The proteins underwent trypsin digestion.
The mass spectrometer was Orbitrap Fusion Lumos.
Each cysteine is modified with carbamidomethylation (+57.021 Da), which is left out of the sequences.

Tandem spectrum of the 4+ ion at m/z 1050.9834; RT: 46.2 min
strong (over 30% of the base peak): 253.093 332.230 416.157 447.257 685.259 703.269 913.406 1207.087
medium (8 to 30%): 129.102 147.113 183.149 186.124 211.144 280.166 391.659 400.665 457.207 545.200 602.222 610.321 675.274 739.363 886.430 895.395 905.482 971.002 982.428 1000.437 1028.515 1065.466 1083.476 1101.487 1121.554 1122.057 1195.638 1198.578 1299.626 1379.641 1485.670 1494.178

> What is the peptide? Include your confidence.
DHYEGTPLSTLNDCGQGNWDMPYRPTPLVFEYN[+0.9840]GKK
Est. probability: 95%

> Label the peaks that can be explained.
m/z 129.10: y1-H2O
m/z 147.11: y1
m/z 183.15: internal PL-CO
m/z 186.12: internal GK
m/z 211.14: internal PL
m/z 253.09: b2
m/z 332.23: y3
m/z 391.66: b7-H2O++
m/z 400.67: b7++
m/z 416.16: b3
m/z 447.26: y4
m/z 457.21: b8++
m/z 545.20: b4
m/z 602.22: b5
m/z 610.32: y5
m/z 675.27: a6
m/z 685.26: b6-H2O
m/z 703.27: b6
m/z 739.36: y6
m/z 886.43: y7
m/z 895.40: b8-H2O
m/z 905.48: y15++
m/z 913.41: b8
m/z 971.00: y16++
m/z 982.43: b9-H2O
m/z 1000.44: b9
m/z 1028.52: y17++
m/z 1083.48: b10-H2O
m/z 1101.49: b10
m/z 1121.55: y18++
m/z 1122.06: y18++ isotope
m/z 1195.64: y10
m/z 1198.58: y20-NH3++
m/z 1207.09: y20++
m/z 1299.63: y22++
m/z 1379.64: y23++
m/z 1485.67: y25-NH3++
m/z 1494.18: y25++

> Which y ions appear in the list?
y1, y3, y4, y5, y6, y7, y10, y15, y16, y17, y18, y20, y22, y23 and y25.

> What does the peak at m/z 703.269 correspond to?
Ion: b6. m/z: 703.269. Corresponds to the first 6 residues (DHYEGT), charge 1+.